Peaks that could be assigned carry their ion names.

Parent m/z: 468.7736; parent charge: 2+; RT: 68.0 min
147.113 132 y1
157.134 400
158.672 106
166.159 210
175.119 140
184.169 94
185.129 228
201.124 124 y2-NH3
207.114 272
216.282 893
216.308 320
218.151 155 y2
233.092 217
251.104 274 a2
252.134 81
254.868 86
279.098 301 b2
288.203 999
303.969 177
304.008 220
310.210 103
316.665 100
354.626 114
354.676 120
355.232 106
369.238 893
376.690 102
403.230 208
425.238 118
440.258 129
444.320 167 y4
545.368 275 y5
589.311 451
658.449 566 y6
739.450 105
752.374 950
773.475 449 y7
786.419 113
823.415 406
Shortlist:
1) YDITLLAK	0.99
Precursor mass error: -0.1 ppm
Matched intensity: 22%
Bonds covered: 6 of 7
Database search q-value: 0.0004
Protein match: Protocadherin alpha-3-like (LOC141377657, A0AC58H998)
Taxon: Danio rerio
Neutral mass: 935.533 Da
Likely also present: LAYWDIR (2+), giving y1 = 175.119, b2 = 185.129, y2 = 288.203, y3 = 403.230, y4 = 589.311, y5 = 752.374, y6 = 823.415

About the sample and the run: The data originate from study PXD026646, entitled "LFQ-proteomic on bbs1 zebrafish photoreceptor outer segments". In terms of species, the sample is from Danio rerio. Recorded for this sample: material: photoreceptor outer segments (retina); genotype: bbs1 knockout; time: adult, 5 months; extract: sucrose gradient enriched outer segments. Proteins were digested with trypsin. Acquisition details: instrument Q Exactive HF, fragmentation HCD.